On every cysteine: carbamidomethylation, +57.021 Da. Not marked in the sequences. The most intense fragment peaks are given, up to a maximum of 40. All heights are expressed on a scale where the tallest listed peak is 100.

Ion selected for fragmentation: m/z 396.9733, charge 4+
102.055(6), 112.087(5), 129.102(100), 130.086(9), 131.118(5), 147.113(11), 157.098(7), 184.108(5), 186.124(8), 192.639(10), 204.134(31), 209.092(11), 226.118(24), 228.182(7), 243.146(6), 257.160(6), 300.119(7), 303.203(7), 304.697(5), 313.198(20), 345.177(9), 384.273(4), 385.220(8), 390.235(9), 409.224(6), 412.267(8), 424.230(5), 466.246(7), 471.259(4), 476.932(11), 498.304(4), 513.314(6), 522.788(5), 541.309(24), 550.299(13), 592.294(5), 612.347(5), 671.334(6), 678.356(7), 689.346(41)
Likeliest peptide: GVRVELNKPSDSVGK
ID confidence: 0.99
Could also be: none
Calculated monoisotopic mass: 1583.8631 Da
Precursor mass error: +0.6 ppm
Bond coverage: 12 of 14
Source protein: Egl nine homolog 1 (EGLN1, Q9GZT9)
Protein positions: 409-423
Taxon: Homo sapiens
Measured neutral mass: 1583.864 Da
Order not fixed by the main ion series: G1-V2, S10-D11
Identified fragments: y_1 = 147.113, y_2 = 204.134, y_3 = 303.203, y_4 = 390.235, y_6 = 592.294, y_7 = 689.346, y_7^2+ = 345.177, y_8^2+ = 409.224, y_9^2+ = 466.246, y_10^2+ = 522.788, y_13^3+ = 476.932, b_2 = 157.098, b_3 = 313.198, b_4 = 412.267, b_5 = 541.309, y_1-NH3 = 130.086, y_2-H2O = 186.124, y_7-H2O = 671.334, a_2 = 129.102, a_4 = 384.273, a_5 = 513.314, NK internal = 243.146, PSD internal = 300.119, RVE internal = 385.220, RVEL internal = 498.304, imm E = 102.055, imm R-NH3 = 112.087

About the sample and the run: Source organism: Homo sapiens. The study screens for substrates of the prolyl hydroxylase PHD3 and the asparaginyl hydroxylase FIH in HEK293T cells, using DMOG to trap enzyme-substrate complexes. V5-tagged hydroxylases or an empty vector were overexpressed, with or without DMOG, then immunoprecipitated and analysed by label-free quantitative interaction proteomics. Experimental condition: strain: HEK293T; medium: DMEM with 10% fetal calf serum and 2 mM glutamine; method: Q Exactive, HCD, label-free. Protease: trypsin. MS/MS fragmentation: HCD.